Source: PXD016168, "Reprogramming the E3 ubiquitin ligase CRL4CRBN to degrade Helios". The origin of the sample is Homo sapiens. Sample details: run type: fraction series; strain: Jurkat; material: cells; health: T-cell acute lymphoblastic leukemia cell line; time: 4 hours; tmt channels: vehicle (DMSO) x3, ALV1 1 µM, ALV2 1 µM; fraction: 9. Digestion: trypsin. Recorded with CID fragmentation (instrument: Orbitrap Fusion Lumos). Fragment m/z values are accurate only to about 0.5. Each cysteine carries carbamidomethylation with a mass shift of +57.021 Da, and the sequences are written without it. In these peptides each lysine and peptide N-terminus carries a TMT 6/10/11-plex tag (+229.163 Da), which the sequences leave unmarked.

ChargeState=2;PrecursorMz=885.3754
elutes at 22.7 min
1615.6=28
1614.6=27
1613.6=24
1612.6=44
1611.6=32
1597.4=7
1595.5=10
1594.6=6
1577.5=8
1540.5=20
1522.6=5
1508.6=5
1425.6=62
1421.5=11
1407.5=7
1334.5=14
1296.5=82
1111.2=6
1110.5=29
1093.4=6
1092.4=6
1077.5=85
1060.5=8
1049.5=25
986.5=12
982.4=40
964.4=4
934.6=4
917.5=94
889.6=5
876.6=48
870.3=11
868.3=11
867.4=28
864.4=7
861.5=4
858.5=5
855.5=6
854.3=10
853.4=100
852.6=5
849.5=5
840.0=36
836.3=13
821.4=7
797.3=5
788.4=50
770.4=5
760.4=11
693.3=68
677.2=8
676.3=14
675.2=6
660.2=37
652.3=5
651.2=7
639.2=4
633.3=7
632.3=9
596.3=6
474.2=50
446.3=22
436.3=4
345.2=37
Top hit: DEWQECPCSSSR (0.99)
Formula: C68[13C]4H109N20[15N]O27S2 | Explained intensity: 72% | Bond coverage: 11 of 11 | Source protein: Kelch repeat and BTB domain-containing protein 11 (KBTBD11, O94819) | Location: 478-489 | Organism: Homo sapiens | Precursor neutral mass: 1768.736 Da
What each peak is: 853.4 is y7+; 917.5 is b5+; 1077.5 is b6+; 1296.5 is y10+; 693.3 is y6+; 1425.6 is y11+; 788.4 is b4+; 474.2 is b2+; 876.6 is precursor-H2O++; 982.4 is y8+; 660.2 is b3+; 345.2 is b1+; 1110.5 is y9+; 1049.5 is a6+; 446.3 is a2+; 676.3 is y6-NH3+; 1334.5 is b8+; 836.3 is y7-NH3+; 1421.5 is b9+; 760.4 is a4+; 854.3 is y7+ isotope; 1595.5 is b11+; 632.3 is a3+; 1060.5 is b6-NH3+; 677.2 is y6-NH3+ isotope; 1407.5 is y11-H2O+; 1093.4 is y9-NH3+; 1092.4 is y9-H2O+; 596.3 is y5+; 675.2 is y6-H2O+; 770.4 is b4-H2O+; 1508.6 is b10+; 964.4 is y8-H2O+; 436.3 is y4+